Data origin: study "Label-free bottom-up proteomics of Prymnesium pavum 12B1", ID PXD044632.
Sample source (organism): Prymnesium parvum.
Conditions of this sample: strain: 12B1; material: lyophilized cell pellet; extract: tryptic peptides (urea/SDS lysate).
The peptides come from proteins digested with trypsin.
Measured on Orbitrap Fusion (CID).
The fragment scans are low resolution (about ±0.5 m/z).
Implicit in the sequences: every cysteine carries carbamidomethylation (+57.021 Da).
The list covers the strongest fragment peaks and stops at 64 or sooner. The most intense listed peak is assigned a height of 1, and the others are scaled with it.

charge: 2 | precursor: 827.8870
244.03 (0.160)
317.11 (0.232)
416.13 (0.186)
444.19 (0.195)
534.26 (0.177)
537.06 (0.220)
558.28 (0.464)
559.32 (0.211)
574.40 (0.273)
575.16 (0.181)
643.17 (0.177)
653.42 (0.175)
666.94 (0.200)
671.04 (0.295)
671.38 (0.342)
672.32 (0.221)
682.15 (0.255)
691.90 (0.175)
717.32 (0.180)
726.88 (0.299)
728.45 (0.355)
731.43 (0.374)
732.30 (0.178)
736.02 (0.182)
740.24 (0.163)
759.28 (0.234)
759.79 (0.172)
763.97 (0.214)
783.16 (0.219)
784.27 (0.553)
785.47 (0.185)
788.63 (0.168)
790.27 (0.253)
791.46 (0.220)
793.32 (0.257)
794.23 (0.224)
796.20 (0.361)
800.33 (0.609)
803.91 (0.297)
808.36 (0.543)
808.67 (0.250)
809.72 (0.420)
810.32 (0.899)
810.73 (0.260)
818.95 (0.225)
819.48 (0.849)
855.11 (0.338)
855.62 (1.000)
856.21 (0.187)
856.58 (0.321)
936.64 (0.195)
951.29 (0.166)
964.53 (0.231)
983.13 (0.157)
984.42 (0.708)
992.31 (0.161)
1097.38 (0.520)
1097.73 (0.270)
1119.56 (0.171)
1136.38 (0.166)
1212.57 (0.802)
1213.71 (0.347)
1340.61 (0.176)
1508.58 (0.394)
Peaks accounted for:
317.11  y3+
855.62  y7+
984.42  y8+
1097.38  y9+
1212.57  y10+
1340.61  y11+
558.28  b5+
671.38  b6+
800.33  b7+
1508.58  b13+
653.42  b6-H2O+
643.17  a6+
818.95  prec-H2O++
559.32  b5+ iso1
1213.71  y10+ iso1
Putative IDs:
1. ANEKDIETCYNAVK (confidence 99%)
Modifications: only the fixed ones | Chemical formula: C69H111N19O26S | Calculated mass: 1653.7668 Da | Precursor mass error: -4.5 ppm | Matched intensity: 33% | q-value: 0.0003 | Protein match: 2-isopropylmalate synthase (AB1Y20_001976, A0AB34J9P6) | Taxon: Prymnesium parvum | Order not fixed by the main ion series: A1-E3, T8-N11, A12-V13